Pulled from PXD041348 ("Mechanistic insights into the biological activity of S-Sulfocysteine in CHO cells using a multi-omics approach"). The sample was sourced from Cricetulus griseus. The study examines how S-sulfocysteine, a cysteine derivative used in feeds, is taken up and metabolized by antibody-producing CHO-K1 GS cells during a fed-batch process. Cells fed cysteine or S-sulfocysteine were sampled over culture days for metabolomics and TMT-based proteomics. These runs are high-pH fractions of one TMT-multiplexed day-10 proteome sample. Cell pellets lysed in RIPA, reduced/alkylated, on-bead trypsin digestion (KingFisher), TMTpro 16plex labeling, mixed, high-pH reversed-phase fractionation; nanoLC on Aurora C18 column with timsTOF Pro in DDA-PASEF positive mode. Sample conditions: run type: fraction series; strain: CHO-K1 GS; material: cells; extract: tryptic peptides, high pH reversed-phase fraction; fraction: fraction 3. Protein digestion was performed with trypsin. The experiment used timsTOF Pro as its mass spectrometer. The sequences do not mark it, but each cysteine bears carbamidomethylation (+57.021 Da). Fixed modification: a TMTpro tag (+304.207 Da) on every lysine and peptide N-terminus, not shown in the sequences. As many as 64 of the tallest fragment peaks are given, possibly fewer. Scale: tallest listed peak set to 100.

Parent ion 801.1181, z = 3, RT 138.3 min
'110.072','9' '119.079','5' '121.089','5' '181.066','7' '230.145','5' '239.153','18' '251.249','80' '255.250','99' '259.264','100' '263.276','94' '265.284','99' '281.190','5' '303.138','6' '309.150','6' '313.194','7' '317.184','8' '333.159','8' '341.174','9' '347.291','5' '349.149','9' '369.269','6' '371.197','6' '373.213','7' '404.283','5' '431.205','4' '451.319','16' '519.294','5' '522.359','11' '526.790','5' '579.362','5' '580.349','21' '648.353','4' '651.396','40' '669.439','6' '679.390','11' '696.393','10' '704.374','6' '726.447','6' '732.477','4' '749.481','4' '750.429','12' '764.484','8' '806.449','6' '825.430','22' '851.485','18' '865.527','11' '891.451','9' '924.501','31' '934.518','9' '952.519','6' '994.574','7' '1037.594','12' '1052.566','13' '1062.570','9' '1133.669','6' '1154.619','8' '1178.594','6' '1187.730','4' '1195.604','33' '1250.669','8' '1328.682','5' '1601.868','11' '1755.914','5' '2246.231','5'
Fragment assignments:
y1 451.319
y3 651.396
y4 764.484
y5 865.527
y6 994.574
b1 404.283
b4 679.390
b5 750.429
b6 851.485
b7 952.519
b9 1195.604
b7-H2O 934.518
b8-H2O 1062.570
b9-NH3 1178.594
Match: VSSTATTQDVIETLAEK
Estimated confidence: 99%
Also possible: n/a
Mods: only the fixed ones
Chemical formula: C91[13C]14H179N21[15N]4O37
Calculated mass: 2400.3245 Da
Matched intensity: 19%
Apparently also in the isolation window: VYEEVLNVTPNDGFAK [z=3] - y2 522.359, y4 726.447, b4 825.430, b5 924.501, y7 1052.566